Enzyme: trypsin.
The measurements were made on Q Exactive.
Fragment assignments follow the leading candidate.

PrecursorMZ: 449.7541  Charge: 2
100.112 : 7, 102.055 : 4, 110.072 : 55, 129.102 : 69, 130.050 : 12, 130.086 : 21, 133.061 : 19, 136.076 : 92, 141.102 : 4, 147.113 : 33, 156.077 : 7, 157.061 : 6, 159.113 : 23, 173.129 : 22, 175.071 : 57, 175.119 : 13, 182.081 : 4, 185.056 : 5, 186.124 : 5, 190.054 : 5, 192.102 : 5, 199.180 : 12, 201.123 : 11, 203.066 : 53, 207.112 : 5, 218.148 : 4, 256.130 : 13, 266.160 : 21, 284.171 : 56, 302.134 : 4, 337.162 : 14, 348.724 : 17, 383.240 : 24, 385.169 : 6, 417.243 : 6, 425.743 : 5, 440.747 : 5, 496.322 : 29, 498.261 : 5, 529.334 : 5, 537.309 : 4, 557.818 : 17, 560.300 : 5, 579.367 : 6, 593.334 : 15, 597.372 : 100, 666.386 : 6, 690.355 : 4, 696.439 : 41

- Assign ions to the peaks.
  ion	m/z
Imm-H	110.072
y1-H2O	129.102
y1-NH3	130.086
y1	147.113
int(VT-CO)	173.129
a2	175.071
b2-H2O	185.056
int(VT)	201.123
b2	203.066
y2-H2O	266.160
y2	284.171
b3	302.134
y6++	348.724
y3	383.240
b4-H2O	385.169
p-H2O++	440.747
y4	496.322
y5	597.372
y6	696.439

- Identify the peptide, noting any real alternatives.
  DSVTLVHK, very high

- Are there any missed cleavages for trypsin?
  It has none.

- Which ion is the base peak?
  m/z 597.372 represents y5, namely the last 5 residues (TLVHK), charge 1+.

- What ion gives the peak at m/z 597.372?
  The peak at m/z 597.372 belongs to y5, i.e. the last 5 residues (TLVHK), charge 1+.